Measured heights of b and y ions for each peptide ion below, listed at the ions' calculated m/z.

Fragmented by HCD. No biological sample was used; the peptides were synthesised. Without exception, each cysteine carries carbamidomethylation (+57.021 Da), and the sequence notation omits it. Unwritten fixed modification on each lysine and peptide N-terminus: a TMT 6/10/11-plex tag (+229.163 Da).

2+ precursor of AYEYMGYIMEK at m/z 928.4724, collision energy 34
301.21 , 83 b1
376.28 , 100 y1
464.27 , 40 b2
505.32 , 40 y2
593.31 , 93 b3
636.36 , 78 y3
749.44 , 37 y4
756.38 , 70 b4
887.42 , 44 b5
912.51 , 16 y5
944.44 , 45 b6
969.53 , 58 y6
1100.57 , 31 y7
1107.50 , 34 b7
1220.59 , 37 b8
1263.63 , 18 y8
1351.63 , 8 b9
1392.67 , 12 y9
1480.67 , 6 b10

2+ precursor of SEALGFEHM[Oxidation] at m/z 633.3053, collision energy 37
166.05 , 10 y1
303.11 , 20 y2
317.20 , 6 b1
432.15 , 1 y3
446.24 , 27 b2
517.28 , 47 b3
550.78 , 9 b8++
630.37 , 38 b4
636.24 , 2 y5
687.39 , 100 b5
834.46 , 59 b6
963.50 , 72 b7

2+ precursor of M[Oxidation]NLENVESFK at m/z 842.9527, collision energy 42
376.28 , 100 y1
377.21 , 14 b1
491.25 , 15 b2
523.34 , 60 y2
604.33 , 6 b3
610.38 , 92 y3
733.38 , 4 b4
739.42 , 60 y4
838.49 , 27 y5
847.42 , 9 b5
952.53 , 27 y6
1081.57 , 19 y7
1194.66 , 5 y8
1308.70 , 9 y9

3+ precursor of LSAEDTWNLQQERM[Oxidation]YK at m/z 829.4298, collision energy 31
343.25 , 57 b1
376.28 , 32 y1
421.74 , 21 y4++
430.29 , 16 b2
501.32 , 12 b3
539.34 , 19 y2
630.37 , 24 b4
670.86 , 5 y8++
686.37 , 9 y3
727.88 , 4 y9++
745.39 , 100 b5
820.92 , 23 y10++
846.44 , 36 b6
871.45 , 67 y11++
900.96 , 15 b13++
928.96 , 8 y12++
974.48 , 4 b14++
993.48 , 12 y13++
1029.00 , 15 y14++
1032.52 , 23 b7
1056.01 , 8 b15++
1072.52 , 45 y15++
1099.58 , 4 y6
1146.56 , 33 b8
1259.65 , 17 b9
1387.71 , 8 b10
1644.81 , 11 b12

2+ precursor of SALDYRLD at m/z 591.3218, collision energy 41
247.13 , 6 y2
317.20 , 16 b1
388.24 , 23 b2
403.23 , 4 y3
468.26 , 23 b6++
501.32 , 20 b3
566.29 , 92 y4
616.35 , 100 b4
681.32 , 2 y5
779.41 , 9 b5
794.40 , 2 y6
865.44 , 4 y7

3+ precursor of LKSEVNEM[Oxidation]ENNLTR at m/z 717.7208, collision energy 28
175.12 , 47 y1
276.17 , 11 y2
343.25 , 12 b1
350.76 , 20 b2++
389.25 , 6 y3
394.28 , 11 b3++
458.80 , 100 b4++
503.29 , 4 y4
508.33 , 62 b5++
565.35 , 50 b6++
617.34 , 27 y5
629.87 , 69 b7++
703.39 , 42 b8++
746.38 , 15 y6
767.91 , 16 b9++
824.93 , 8 b10++
893.41 , 8 y7
904.95 , 7 y13++
916.59 , 4 b4
938.50 , 7 b12++
989.02 , 11 b13++
1022.46 , 5 y8
1136.50 , 9 y9
1235.57 , 5 y10

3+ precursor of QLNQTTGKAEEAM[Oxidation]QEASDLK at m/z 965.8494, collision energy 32
358.23 , 31 b1
376.28 , 44 y1
471.31 , 25 b2
489.36 , 100 y2
585.36 , 12 b3
604.39 , 12 y3
665.40 , 31 b8++
691.42 , 25 y4
700.92 , 12 b9++
713.41 , 12 b4
762.46 , 31 y5
765.44 , 38 b10++
814.46 , 6 b5
829.96 , 69 b11++
865.48 , 38 b12++
891.50 , 19 y6
915.51 , 12 b6
1019.56 , 12 y7
1067.55 , 19 b15++
1204.09 , 19 b18++
1237.63 , 12 y9
1269.66 , 6 y19++

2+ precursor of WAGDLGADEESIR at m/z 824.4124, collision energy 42
175.12 , 100 y1
288.20 , 17 y2
375.24 , 48 y3
416.25 , 55 b1
487.29 , 20 b2
504.28 , 33 y4
544.31 , 9 b3
633.32 , 78 y5
659.34 , 78 b4
748.35 , 6 y6
772.42 , 15 b5
819.38 , 4 y7
829.44 , 23 b6
876.41 , 9 y8
900.48 , 7 b7
989.49 , 42 y9
1015.50 , 20 b8
1104.52 , 3 y10
1144.55 , 5 b9
1161.54 , 5 y11
1232.58 , 9 y12
1273.59 , 1 b10
1473.71 , 3 b12

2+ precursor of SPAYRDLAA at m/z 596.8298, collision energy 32
161.09 , 15 y2
317.20 , 86 b1
402.73 , 28 b5++
438.73 , 2 y8++
460.25 , 100 b6++
485.29 , 28 b3
516.79 , 23 b7++
545.30 , 3 y5
552.31 , 52 b8++
648.36 , 20 b4
708.37 , 3 y6
876.46 , 77 y8

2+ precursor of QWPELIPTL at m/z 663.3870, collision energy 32
233.15 , 19 y2
330.20 , 100 y3
358.23 , 11 b1
443.29 , 2 y4
544.31 , 28 b2
770.40 , 28 b4
883.49 , 72 b5
996.57 , 64 b6

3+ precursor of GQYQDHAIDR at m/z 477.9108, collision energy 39
175.12 , 87 y1
287.19 , 25 b1
290.15 , 10 y2
306.17 , 16 y5++
363.68 , 2 y6++
403.23 , 32 y3
415.25 , 100 b2
474.27 , 75 y4
479.73 , 9 b6++
515.25 , 2 b7++
578.31 , 32 b3
611.33 , 40 y5
706.37 , 15 b4
726.35 , 14 y6
821.40 , 45 b5
854.41 , 4 y7
1017.47 , 3 y8

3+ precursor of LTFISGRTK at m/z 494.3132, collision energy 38
239.17 , 3 y2++
317.22 , 4 y3++
343.25 , 33 b1
345.73 , 5 y4++
376.28 , 51 y1
389.24 , 5 y5++
444.30 , 51 b2
445.78 , 6 y6++
477.32 , 77 y2
502.81 , 25 b7++
519.32 , 14 y7++
553.33 , 8 b8++
569.84 , 60 y8++
591.37 , 100 b3
690.45 , 3 y4
704.45 , 24 b4
777.48 , 11 y5
791.49 , 8 b5
848.51 , 5 b6
890.56 , 5 y6
1037.63 , 3 y7
1138.68 , 3 y8